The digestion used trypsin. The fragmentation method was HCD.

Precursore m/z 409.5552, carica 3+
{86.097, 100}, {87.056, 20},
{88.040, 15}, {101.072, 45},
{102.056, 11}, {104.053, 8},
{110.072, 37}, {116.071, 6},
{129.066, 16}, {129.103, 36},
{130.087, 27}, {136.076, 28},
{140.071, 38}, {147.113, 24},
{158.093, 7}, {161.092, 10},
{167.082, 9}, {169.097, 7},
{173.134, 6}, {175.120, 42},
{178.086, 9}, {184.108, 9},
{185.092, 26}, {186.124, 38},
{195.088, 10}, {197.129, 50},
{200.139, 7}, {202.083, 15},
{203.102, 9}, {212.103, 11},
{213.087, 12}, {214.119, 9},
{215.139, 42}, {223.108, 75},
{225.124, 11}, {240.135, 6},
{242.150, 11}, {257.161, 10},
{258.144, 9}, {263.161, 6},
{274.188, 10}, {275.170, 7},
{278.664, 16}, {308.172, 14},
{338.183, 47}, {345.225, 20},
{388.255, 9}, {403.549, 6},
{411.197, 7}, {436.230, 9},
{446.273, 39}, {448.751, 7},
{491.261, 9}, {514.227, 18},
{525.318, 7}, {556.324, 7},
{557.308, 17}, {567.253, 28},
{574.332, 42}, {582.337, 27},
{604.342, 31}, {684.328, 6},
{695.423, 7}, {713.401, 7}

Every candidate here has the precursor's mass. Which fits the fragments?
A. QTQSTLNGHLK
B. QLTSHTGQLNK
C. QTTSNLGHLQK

(C)
Matching the b and y ions to the spectrum gives 1 for A, 2 for B and 8 for C.

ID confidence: 0.99
Fragment annotation:
mz,ion
86.10,imm L/I
87.06,imm N
101.07,a1
110.07,imm H
129.10,y1-H2O
130.09,y1-NH3
147.11,y1
212.10,b2-H2O
213.09,b2-NH3
257.16,y2-H2O
258.14,y2-NH3
263.16,y4^2
275.17,y2
308.17,int(LGH)
388.26,y3
403.55,parent-H2O^3
411.20,b8-H2O^2
436.23,int(GHLQ)
448.75,y8^2
514.23,b5-H2O
525.32,y4
582.34,y5
684.33,b7-H2O
695.42,y6